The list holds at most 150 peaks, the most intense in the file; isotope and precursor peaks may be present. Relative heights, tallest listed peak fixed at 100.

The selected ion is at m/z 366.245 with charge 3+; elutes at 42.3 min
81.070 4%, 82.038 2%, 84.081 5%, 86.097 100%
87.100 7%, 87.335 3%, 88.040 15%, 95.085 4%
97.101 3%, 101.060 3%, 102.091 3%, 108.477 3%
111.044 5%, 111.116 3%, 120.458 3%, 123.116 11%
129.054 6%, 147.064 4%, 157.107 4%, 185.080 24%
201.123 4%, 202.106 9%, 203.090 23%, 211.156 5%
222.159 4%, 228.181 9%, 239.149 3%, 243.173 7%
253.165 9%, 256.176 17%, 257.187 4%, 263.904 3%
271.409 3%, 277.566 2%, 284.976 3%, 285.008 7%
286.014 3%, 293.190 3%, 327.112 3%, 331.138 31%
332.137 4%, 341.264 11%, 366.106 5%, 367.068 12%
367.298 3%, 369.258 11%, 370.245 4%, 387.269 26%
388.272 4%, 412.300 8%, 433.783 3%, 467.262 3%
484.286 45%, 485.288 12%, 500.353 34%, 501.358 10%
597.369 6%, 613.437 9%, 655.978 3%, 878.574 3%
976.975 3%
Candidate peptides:
* RVIDLLRVI (prob. 99%)
Modified residues: none | Intensity explained: 57% | Cleavages seen: 6 of 8 | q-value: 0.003 | Protein: Ataxin-10 (ATXN10, Q9UBB4) | Residues: 332-340 | Neutral mass: 1095.713 Da
Ions assigned: 387.269 is y3 | 500.353 is y4 | 613.437 is y5 | 256.176 is b2 | 369.258 is b3 | 484.286 is b4 | 597.369 is b5 | 433.783 is b7++ | 370.245 is y3-NH3 | 239.149 is b2-NH3 | 467.262 is b4-NH3 | 228.181 is a2 | 341.264 is a3 | 86.097 is imm(L/I) | 88.040 is imm(D) | 87.100 is imm(L/I) M+1 | 388.272 is y3 M+1 | 485.288 is b4 M+1 | 501.358 is y4 M+1

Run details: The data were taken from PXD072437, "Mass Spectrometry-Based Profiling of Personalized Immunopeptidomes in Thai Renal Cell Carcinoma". Material from Homo sapiens was analysed. Immunopeptidomes of renal cell carcinoma tumours from 13 patients were profiled to find tumour-specific HLA class I ligands and neoantigens. Patient exome sequencing gave personalised protein databases. Peptides were identified by database search and de novo sequencing, and each tumour's peptides were fractionated and run as a fraction series. Conditions of this sample: material: kidney tumour tissue; clinical group: renal cell carcinoma; extract: HLA class I immunopeptides (W6/32 immunoprecipitation); fraction: 9. No digest: the peptides were measured without adding a protease. MS used: Q Exactive HF.